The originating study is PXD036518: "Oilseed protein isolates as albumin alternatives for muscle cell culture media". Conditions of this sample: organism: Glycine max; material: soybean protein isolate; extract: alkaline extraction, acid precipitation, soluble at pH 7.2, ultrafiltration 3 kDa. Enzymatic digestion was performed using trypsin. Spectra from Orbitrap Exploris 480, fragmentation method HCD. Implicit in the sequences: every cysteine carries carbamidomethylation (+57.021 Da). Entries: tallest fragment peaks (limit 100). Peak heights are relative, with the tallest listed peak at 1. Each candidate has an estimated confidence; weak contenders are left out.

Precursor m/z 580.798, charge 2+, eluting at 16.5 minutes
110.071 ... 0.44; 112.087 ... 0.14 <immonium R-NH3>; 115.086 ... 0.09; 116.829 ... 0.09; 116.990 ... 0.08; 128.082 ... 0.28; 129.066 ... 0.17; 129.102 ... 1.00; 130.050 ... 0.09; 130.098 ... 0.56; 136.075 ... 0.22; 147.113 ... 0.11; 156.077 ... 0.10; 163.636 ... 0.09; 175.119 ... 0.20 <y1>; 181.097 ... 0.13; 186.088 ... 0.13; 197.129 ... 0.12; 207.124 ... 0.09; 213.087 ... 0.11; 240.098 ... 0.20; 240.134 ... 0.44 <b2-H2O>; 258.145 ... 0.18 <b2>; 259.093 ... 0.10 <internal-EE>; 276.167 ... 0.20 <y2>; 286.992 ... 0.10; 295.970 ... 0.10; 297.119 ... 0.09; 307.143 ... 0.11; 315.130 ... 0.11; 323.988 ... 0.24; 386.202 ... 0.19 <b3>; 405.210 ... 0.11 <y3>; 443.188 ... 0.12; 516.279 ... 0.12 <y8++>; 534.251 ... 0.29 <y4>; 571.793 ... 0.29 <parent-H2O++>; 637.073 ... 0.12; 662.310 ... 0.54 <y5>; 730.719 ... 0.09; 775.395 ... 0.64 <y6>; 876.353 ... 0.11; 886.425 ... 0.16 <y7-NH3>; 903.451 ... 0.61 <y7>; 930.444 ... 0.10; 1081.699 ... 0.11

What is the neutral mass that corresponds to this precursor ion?
Neutral mass: 1159.581 Da; formula: (m/z − 1.00728) × 2.

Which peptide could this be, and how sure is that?
EKQIQEETR (confidence 0.99)

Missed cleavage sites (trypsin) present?
Cleavage did not occur after K2; the total is 1.

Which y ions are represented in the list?
y1, y2, y3, y4, y5, y6, y7 and y8.

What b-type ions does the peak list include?
b2 and b3.

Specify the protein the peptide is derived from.
Sucrose-binding protein (SBP, Q04672, Glycine max), residues 76 to 84; it is shared, with other genes numbering 1.